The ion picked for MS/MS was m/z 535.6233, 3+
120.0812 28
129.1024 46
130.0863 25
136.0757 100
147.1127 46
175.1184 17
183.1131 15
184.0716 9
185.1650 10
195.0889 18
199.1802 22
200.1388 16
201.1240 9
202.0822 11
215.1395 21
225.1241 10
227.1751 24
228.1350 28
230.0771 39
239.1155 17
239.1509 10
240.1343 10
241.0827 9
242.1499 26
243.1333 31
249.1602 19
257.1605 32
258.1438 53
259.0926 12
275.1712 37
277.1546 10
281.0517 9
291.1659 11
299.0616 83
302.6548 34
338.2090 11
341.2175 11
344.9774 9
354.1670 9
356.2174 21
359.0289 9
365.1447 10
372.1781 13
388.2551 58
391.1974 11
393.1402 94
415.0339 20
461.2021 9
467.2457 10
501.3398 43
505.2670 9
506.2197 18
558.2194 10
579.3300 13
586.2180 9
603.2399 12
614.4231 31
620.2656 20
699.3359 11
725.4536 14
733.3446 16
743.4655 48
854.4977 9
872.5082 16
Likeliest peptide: NDYLNLEELLLQK (very strong, 99%)
Molecular formula: C72H117N17O24
Calculated mass: 1603.8457 Da
From protein: Ankyrin repeat domain containing protein (EmuJ_000151300, A0A087VZT6)
Location: 19-31
Measured neutral mass: 1603.848 Da
Residues the ladder does not order: N1-D2
Fragment assignments: 136.0757 is immonium Y, 393.1402 is b3, 388.2551 is y3, 258.1438 is y2-NH3, 743.4655 is y6, 147.1127 is y1, 129.1024 is y1-H2O, 501.3398 is y4, 230.0771 is b2, 275.1712 is y2, 257.1605 is y2-H2O, 243.1333 is int. LE, 614.4231 is y5, 228.1350 is int. LN, 242.1499 is int. LQ, 130.0863 is y1-NH3, 227.1751 is int. LL, 199.1802 is int. LL-CO, 356.2174 is int. ELL, 215.1395 is int. LE-CO, 620.2656 is b5, 249.1602 is int. YL-CO, 506.2197 is b4, 733.3446 is b6, 200.1388 is int. LN-CO, 872.5082 is y7, 725.4536 is y6-H2O, 372.1781 is int. LEE, 259.0926 is int. EE, 603.2399 is b5-NH3, 391.1974 is int. YLN, 341.2175 is int. LNL, 338.2090 is int. ELL-H2O, 202.0822 is a2, 277.1546 is int. YL, 365.1447 is a3, 225.1241 is int. LE-H2O, 854.4977 is y7-H2O, 354.1670 is int. LEE-H2O, 241.0827 is int. EE-H2O

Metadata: The sample comes from Echinococcus multilocularis. The digest was prepared with trypsin. Which fragmentation method? HCD.